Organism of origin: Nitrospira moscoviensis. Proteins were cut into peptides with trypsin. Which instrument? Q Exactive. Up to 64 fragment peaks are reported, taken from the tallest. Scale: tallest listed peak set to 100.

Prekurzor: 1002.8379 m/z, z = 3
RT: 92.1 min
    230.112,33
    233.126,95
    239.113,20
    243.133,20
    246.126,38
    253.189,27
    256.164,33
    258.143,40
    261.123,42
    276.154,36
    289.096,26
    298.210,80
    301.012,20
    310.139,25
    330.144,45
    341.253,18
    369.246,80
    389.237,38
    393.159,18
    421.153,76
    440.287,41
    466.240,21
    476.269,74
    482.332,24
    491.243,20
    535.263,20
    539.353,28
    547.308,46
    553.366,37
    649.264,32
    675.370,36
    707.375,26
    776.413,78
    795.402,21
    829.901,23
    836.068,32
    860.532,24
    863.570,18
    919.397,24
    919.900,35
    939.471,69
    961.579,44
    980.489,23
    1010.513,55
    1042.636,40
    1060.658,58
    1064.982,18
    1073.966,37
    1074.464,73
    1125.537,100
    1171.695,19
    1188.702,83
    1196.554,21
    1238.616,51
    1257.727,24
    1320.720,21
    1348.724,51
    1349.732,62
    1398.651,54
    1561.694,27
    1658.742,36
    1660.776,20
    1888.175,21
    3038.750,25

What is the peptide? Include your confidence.
ALIALAVAHTVQC(cam)PYC(cam)IDAYTQASLEK (0.99)

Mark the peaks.
* 1125.537 = y10
* 233.126 = internal PY-CO
* 1188.702 = b12
* 369.246 = b4
* 298.210 = b3
* 776.413 = y7
* 421.153 = internal C(cam)PY
* 476.269 = y4
* 939.471 = y8
* 1349.732 = b13+i
* 1060.658 = b11
* 1010.513 = y9
* 1398.651 = y12
* 1238.616 = y11
* 1348.724 = b13
* 547.308 = y5
* 961.579 = b10
* 261.123 = internal PY
* 258.143 = y2-H2O
* 1042.636 = b11-H2O
* 389.237 = y3
* 553.366 = b6
* 276.154 = y2
* 675.370 = y6
* 1658.742 = y14
* 256.164 = internal ALA
* 230.112 = internal TQ
* 649.264 = internal PYC(cam)ID
* 1561.694 = y13
* 289.096 = internal QC(cam)
* 482.332 = b5
* 860.532 = b9
* 829.901 = y14(2+)
* 466.240 = internal HTVQ
* 239.113 = internal HT
* 243.133 = internal LE
* 1171.695 = b12-NH3
* 1064.982 = y18-H2O(2+)
* 341.253 = a4

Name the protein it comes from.
4-carboxymuconolactone decarboxylase (NITMOv2_0039, A0A0K2G6C1), residues 46 to 72.